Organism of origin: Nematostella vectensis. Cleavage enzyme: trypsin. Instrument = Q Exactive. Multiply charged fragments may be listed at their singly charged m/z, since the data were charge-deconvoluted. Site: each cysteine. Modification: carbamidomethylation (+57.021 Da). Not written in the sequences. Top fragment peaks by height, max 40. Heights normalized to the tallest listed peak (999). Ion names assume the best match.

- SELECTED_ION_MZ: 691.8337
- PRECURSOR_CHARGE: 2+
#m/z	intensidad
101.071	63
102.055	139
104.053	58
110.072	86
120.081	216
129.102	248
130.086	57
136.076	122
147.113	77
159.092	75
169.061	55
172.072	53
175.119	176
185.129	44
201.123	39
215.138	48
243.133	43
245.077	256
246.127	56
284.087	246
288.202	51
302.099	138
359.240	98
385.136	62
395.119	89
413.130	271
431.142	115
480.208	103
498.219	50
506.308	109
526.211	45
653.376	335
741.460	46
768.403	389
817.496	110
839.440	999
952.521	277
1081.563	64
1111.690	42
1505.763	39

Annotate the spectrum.
175.119 y1 +R, 288.202 y2 +I, 359.240 y3 +A, 506.308 y4 +F, 653.376 y5 +F, 768.403 y6 +D, 839.440 y7 +A, 952.521 y8 +I, 1081.563 y9 +E, 302.099 b3 +EGD, 431.142 b4 +E, 169.061 b2-H2O, 284.087 b3-H2O, 413.130 b4-H2O, 526.211 b5-H2O, 102.055 a1, 185.129 internal-IA, 215.138 internal-EI-CO, 243.133 internal-EI, 245.077 internal-DE, 120.081 imm F

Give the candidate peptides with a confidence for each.
EGDEIADFFAIR
How sure: high
Other candidates: none in contention